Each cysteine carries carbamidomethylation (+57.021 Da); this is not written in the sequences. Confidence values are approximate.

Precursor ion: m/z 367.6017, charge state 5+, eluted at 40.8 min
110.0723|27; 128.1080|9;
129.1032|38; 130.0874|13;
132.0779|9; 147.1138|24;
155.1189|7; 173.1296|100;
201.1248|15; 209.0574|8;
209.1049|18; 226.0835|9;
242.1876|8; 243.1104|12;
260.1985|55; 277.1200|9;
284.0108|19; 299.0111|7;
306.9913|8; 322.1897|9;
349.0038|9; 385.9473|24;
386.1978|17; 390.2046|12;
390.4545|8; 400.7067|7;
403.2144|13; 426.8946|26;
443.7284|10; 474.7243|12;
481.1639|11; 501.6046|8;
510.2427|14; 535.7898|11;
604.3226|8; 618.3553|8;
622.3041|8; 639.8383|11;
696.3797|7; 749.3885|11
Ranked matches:
1. TVNQLAHALHMDKDLK, 0.99
Intensity explained: 66% | Cleavages seen: 10 of 15 | Protein match: Mitofusin-1 (MFN1, Q8IWA4) | Position in protein: 138-153 | Order taken from the database: T1-V2, N3-Q4, A8-L9, D12-D14
Marked peaks: [(173.1296, "a2"), (260.1985, "y2"), (129.1032, "y1-H2O"), (110.0723, "immonium H"), (426.8946, "y11^3"), (147.1138, "y1"), (209.1049, "int. AH"), (201.1248, "b2"), (403.2144, "y10^3"), (130.0874, "y1-NH3"), (243.1104, "int. NQ"), (535.7898, "y9^2"), (639.8383, "y11^2"), (749.3885, "y6"), (443.7284, "y7^2"), (322.1897, "int. LAH"), (604.3226, "y10^2"), (242.1876, "y2-H2O"), (618.3553, "y5"), (696.3797, "y12^2")]

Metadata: The sample was obtained from Homo sapiens. Cleaved with trypsin. Method used for fragmentation: HCD.